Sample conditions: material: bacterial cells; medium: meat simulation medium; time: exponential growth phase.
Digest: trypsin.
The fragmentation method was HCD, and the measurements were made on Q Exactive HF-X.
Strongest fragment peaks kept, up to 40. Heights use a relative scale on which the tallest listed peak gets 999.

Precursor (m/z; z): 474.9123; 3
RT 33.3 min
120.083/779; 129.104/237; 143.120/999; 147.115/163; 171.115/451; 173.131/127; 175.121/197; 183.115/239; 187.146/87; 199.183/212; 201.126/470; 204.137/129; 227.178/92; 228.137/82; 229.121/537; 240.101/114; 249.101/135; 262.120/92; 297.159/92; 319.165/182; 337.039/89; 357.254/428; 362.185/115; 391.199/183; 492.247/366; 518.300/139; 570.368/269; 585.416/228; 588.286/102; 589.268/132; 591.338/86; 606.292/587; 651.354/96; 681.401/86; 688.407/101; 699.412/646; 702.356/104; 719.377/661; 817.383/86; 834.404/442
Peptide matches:
- FTQAD(-h2o)GAVDKFNK: 0.10
- FT(-h2o)QADGAVDKFNK: 0.10
Positional isomers that this scan does not fully resolve.
Observed mass: 1421.715 Da
Matched peaks (first sequence):
- 120.083: immonium F
- 129.104: y1-H2O+
- 147.115: y1+
- 391.199: y3-NH3+
- 651.354: y5+